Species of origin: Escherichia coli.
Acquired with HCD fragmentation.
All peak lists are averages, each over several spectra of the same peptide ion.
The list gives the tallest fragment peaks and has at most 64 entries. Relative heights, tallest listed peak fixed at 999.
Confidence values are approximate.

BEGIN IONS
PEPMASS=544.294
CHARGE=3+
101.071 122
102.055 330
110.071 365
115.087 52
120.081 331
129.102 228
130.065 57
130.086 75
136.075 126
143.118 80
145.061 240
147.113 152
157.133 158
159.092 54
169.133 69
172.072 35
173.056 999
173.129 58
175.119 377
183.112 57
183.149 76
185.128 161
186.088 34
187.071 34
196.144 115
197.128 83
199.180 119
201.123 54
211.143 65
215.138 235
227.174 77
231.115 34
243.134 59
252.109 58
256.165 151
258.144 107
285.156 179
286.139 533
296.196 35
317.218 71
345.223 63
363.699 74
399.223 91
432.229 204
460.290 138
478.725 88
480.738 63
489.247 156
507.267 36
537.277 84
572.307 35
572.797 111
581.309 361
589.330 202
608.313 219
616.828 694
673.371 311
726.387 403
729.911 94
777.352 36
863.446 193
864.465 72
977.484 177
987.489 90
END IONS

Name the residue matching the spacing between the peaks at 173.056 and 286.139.
The step is 113.083; leucine or isoleucine (L/I) has residue mass 113.084 and matches it.

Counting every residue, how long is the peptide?
Residue count: 14.

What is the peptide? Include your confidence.
[Carbamyl]-ELLAALNHHETALR
Est. probability: 0.99
Could also be: none

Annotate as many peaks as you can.
* 175.119 = y1+
* 460.290 = y4+
* 589.330 = y5+
* 726.387 = y6+
* 363.699 = y6++
* 863.446 = y7+
* 432.229 = y7++
* 977.484 = y8+
* 489.247 = y8++
* 581.309 = y10++
* 616.828 = y11++
* 673.371 = y12++
* 729.911 = y13++
* 173.056 = b1+
* 286.139 = b2+
* 399.223 = b3+
* 572.307 = y5-NH3+
* 480.738 = y8-NH3++
* 537.277 = y9-NH3++
* 572.797 = y10-NH3++
* 608.313 = y11-NH3++
* 145.061 = a1+
* 258.144 = a2+
* 157.133 = int(LA-CO)
* 185.128 = int(LA)
* 199.180 = int(LL-CO)
* 227.174 = int(LL)
* 252.109 = int(NH)
* 256.165 = int(LAA)
* 102.055 = imm E
* 110.071 = imm H

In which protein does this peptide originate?
Porphobilinogen deaminase (hemC, P06983), residues 214 to 227.

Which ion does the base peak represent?
m/z 173.056 is labelled b1+, which refers to the first residue (E), charge 1+.

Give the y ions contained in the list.
y1, y4, y5, y6, y7, y8, y10, y11, y12 and y13.

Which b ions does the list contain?
b1, b2 and b3.